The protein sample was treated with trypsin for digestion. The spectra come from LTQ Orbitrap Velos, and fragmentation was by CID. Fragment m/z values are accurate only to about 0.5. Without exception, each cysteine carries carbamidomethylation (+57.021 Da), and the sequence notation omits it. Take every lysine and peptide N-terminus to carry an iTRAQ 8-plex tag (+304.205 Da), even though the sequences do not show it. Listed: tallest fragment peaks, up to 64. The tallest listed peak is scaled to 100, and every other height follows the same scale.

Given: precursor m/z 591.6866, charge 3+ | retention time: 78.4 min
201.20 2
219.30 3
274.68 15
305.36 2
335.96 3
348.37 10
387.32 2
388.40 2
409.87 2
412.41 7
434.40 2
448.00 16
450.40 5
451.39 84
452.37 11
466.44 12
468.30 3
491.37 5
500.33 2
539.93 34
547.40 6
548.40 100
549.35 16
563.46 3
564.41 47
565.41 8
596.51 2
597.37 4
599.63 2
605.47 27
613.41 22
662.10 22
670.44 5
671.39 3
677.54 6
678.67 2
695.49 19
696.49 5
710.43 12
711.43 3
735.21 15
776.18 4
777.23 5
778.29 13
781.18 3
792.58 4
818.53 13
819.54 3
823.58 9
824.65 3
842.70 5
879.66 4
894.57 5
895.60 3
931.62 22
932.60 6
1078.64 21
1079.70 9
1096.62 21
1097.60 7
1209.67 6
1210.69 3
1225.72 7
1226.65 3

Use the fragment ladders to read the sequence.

Precursor m/z 591.6866, charge 3+, neutral mass 1772.038 Da.

y series, reading in from the C-terminus, initial value water plus a proton (19.018):
y1 451.39: +432.37 = K(+304.21)
y2 564.41: +113.02 = L/I
y3 677.54: +113.13 = L/I
y4 792.58: +115.04 = D
y5 879.66: +87.08 = S
The gap from the last y ion to the whole peptide (MH+) is 893.39, which corresponds to a stretch of undetermined residues

b ions, from the N-terminus, starting at a proton (1.007):
b1 468.30: +467.29 = Y with the terminal +304.21
b2 597.37: +129.07 = E
b3 710.43: +113.06 = L/I
b4 823.58: +113.15 = L/I
b5 894.57: +70.99 = A
b7 1096.62: +202.05 = perhaps A + M, or D + S, or T + T (order unknown)
b8 1209.67: +113.05 = L/I
From the final b ion to the full peptide (MH+, water subtracted): 545.36 = perhaps K(+304.21) + L/I (order unknown)

Peptide: YEILASDLLK | calculated mass: 1772.055 Da. The steps do not tell L from I, so the letters chosen there are not shown by the ladders.

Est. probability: 0.90
Peak assignments: 448.00 -> b5++, 451.39 -> y1, 452.37 -> y1 13C, 468.30 -> b1, 491.37 -> b6++, 539.93 -> b7-H2O++, 547.40 -> y2-NH3, 548.40 -> b7++, 564.41 -> y2, 565.41 -> y2 13C, 597.37 -> b2, 605.47 -> b8++, 662.10 -> b9++, 677.54 -> y3, 678.67 -> y3 13C, 710.43 -> b3, 711.43 -> b3 13C, 792.58 -> y4, 823.58 -> b4, 824.65 -> b4 13C, 879.66 -> y5, 894.57 -> b5, 895.60 -> b5 13C, 1078.64 -> b7-H2O, 1079.70 -> b7-H2O 13C, 1096.62 -> b7, 1097.60 -> b7 13C, 1209.67 -> b8, 1210.69 -> b8 13C